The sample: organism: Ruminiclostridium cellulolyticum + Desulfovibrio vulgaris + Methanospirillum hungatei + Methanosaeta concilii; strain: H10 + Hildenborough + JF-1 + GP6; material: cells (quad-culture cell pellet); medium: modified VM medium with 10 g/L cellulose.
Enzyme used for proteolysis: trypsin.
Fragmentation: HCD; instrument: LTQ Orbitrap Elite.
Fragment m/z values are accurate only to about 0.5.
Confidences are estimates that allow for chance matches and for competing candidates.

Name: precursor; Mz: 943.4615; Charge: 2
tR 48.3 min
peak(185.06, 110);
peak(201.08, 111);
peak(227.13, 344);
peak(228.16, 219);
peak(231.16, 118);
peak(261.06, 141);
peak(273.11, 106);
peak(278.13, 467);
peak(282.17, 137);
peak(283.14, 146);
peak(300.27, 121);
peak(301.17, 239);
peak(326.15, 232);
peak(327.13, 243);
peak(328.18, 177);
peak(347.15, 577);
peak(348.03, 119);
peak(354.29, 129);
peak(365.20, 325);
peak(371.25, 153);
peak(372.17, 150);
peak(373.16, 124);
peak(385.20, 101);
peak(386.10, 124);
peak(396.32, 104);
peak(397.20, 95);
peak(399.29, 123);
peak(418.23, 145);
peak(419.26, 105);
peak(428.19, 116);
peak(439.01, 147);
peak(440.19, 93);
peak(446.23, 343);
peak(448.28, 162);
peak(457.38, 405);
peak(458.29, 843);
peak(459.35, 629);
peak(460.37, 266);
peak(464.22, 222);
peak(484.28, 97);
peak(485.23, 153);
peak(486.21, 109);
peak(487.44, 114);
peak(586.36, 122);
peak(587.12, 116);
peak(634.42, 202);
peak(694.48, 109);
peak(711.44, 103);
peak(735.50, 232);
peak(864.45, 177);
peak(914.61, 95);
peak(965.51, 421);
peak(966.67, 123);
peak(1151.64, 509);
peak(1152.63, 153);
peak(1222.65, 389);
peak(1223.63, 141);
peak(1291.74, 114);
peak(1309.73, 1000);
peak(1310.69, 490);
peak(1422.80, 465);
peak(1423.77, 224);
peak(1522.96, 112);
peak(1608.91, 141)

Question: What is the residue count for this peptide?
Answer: Residue count: 17.

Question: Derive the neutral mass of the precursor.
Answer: The m/z less the proton mass (1.00728), all multiplied by 2, is 1884.908 Da.

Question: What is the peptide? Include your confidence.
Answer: YNSVISAWTETGESITK
Probability: 0.99

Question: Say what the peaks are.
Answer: 1309.73 [y12+], 347.15 [b3-H2O+], 1151.64 [y10+], 1310.69 [y12+ isotope], 278.13 [b2+], 1422.80 [y13+], 965.51 [y9+], 1222.65 [y11+], 446.23 [b4-H2O+], 365.20 [b3+], 735.50 [y7+ or b7+], 1423.77 [y13+ isotope], 464.22 [b4+], 634.42 [y6+], 864.45 [y8+], 448.28 [y4+], 1152.63 [y10+ isotope], 1608.91 [y15+], 1223.63 [y11+ isotope], 966.67 [y9+ isotope], 231.16 [y2-NH3+], 1291.74 [b12-H2O+ or y12-H2O+]

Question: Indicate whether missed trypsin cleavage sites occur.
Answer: Zero missed sites.

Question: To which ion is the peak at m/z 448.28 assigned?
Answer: The signal at m/z 448.28 is annotated y4+: the last 4 residues (SITK), charge 1+.